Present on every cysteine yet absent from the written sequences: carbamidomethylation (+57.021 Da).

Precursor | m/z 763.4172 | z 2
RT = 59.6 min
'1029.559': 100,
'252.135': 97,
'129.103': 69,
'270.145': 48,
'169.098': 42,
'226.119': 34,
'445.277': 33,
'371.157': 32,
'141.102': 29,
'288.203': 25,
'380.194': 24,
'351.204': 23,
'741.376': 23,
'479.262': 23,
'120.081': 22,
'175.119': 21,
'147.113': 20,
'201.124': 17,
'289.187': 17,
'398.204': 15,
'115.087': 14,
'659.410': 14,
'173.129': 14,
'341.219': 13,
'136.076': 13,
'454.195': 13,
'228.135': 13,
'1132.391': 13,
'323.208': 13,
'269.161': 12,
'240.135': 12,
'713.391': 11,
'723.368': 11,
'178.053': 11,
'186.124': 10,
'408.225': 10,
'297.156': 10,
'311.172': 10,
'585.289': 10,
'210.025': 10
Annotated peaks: 147.113: y1, 289.187: y3, 445.277: y5, 659.410: y7, 1029.559: y11, 226.119: b3, 297.156: b4, 398.204: b5, 129.103: y1-H2O, 201.124: y2-NH3, 380.194: b5-H2O, 479.262: b6-H2O, 269.161: a4, 228.135: internal GVA, 240.135: internal APA, 252.135: internal PAT-H2O, 270.145: internal PAT, 341.219: internal IGVA, 371.157: internal PTGD, 585.289: internal PTGDTI
Shortlist:
#1 GAPATVPTGDTIGVAAK, probability 0.99
Mods: none
Molecular formula: C66H112N18O23
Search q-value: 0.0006
Observed mass: 1524.820 Da
Residues whose order the peaks leave open: G1-P3, P7-D10, T11-I12, G13-V14

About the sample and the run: Experimental condition: organism: Montipora capitata; material: coral tissue and skeletal matrix. The digestion used trypsin. Instrument: Q Exactive; fragmentation: HCD.